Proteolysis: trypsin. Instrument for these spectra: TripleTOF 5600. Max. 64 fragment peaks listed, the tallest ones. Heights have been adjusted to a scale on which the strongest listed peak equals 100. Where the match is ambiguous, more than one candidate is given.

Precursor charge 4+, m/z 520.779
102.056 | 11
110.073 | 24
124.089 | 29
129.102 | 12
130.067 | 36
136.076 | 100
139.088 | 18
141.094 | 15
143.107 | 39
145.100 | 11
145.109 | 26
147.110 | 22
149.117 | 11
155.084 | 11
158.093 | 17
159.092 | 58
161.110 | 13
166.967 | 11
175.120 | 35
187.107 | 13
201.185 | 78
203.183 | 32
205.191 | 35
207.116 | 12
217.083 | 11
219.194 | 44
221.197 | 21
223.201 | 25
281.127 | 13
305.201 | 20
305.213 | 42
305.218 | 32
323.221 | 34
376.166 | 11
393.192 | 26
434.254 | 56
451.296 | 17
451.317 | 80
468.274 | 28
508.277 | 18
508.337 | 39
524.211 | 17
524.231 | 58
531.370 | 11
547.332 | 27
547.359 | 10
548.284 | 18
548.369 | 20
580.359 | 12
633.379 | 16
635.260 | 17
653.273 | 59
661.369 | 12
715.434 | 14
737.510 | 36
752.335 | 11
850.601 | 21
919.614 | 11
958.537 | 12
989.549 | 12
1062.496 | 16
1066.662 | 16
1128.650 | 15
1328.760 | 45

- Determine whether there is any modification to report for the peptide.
  Yes. On the peptide: an iTRAQ 8-plex tag on the N-terminus and an iTRAQ 8-plex tag on K1.

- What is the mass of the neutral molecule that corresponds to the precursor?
  The neutral mass is 2079.087 Da, from (m/z − 1.00728) × 4.

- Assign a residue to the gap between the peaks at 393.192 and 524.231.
  For a gap of 131.039, the match is methionine (M), with residue mass 131.040.

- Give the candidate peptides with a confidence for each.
  (itraq8)-K(itraq8)LSEFDVEMSMR
P(correct): 99%

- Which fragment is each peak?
  653.273 y5
524.231 y4
1328.760 b6
305.213 tag ion
737.510 b1
175.120 y1
393.192 y3
850.601 b2
635.260 y5-H2O
158.093 y1-NH3
1066.662 b4
919.614 b3-H2O
752.335 y6
376.166 y3-NH3
102.056 imm(E)

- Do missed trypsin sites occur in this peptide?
  1 (after K1).

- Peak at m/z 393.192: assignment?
  For m/z 393.192, the assignment is y3: the last 3 residues (SMR), charge 1+.

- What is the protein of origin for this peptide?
  Thimet oligopeptidase (THOP1, A0ABI7YAK7), residues 103 to 114.

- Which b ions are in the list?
  b1, b2, b4 and b6.